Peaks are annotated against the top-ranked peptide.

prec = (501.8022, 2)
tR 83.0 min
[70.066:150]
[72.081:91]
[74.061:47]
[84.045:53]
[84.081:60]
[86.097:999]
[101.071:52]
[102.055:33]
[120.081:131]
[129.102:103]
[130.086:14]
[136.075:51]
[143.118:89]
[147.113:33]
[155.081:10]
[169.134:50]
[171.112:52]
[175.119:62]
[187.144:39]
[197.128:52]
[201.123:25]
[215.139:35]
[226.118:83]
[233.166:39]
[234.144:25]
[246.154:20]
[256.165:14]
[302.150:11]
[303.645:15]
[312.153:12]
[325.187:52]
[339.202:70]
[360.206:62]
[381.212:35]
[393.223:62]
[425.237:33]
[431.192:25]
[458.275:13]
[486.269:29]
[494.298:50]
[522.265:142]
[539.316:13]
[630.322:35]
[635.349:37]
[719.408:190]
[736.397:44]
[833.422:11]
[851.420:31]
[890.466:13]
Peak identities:
y1	147.11
y2	234.14
y3	381.21
y4	494.30
y6	719.41
y6++	360.21
b2	171.11
y1-H2O	129.10
y1-NH3	130.09
a2	143.12
PQ internal	226.12
IPQ internal	339.20
PQLF internal	486.27
imm P	70.07
imm Q-NH3	84.05
imm K-NH3	84.08
imm L/I	86.10
imm Q	101.07
imm F	120.08
Call: GLIPQLFSK
Assignment confidence: confident, 99%
Monoisotopic mass: 1001.5910 Da
Matched intensity: 67%
Cleavages seen: 6 of 8
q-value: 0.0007
Observed mass: 1001.590 Da

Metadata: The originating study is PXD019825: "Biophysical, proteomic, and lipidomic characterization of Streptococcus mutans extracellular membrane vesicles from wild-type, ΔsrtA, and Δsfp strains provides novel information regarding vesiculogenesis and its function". Taxon: Streptococcus mutans serotype C. Streptococcus mutans wild type and deletion mutants of sortase A and the 4'-phosphopantetheinyl transferase Sfp were compared. These runs are the proteomes of cytoplasmic membrane preparations from each strain. The design tests how the gene deletions change the membrane proteome. Recorded for this sample: material: cytoplasmic membrane; medium: Terleckyj defined medium; genotype: srtA deletion. The protein sample was treated with trypsin for digestion. Acquisition instrument: Q Exactive HF.